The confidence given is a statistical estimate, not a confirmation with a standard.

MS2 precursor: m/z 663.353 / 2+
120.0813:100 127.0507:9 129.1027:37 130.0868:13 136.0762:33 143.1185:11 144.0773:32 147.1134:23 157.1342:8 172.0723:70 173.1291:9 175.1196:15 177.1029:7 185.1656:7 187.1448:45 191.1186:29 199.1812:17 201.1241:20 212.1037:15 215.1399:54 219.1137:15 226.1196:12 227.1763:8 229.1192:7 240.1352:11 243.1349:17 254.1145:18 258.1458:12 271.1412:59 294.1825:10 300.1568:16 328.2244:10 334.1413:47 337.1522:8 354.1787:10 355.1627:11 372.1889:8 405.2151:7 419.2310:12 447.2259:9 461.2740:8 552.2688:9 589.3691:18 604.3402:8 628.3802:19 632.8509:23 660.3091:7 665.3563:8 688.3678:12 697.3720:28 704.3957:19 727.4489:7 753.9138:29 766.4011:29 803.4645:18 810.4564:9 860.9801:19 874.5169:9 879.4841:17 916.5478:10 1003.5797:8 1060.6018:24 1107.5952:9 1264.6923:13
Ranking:
- FADLITIEEFK 0.99
Modifications: none; Elemental formula: C63H96N12O19; Explained intensity: 33%; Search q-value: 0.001; Measured neutral mass: 1324.691 Da; Specificity: one end was not made by the enzyme; Residues the ladder does not order: F1-A2
Peaks accounted for: 120.08 Imm-F, 129.10 y1-H2O, 130.09 y1-NH3, 147.11 y1, 191.12 a2, 219.11 b2, 294.18 y2, 300.16 ADL internal, 328.22 LIT internal, 334.14 b3, 405.22 y3-H2O, 419.23 a4, 447.23 b4, 552.27 y4, 665.36 y5, 766.40 y6, 879.48 y7, 1107.60 y9

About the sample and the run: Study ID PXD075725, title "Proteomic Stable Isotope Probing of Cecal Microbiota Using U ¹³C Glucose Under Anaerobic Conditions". Proteins were subjected to digestion with trypsin. Mass spectrometer Orbitrap Fusion Lumos, fragmentation HCD.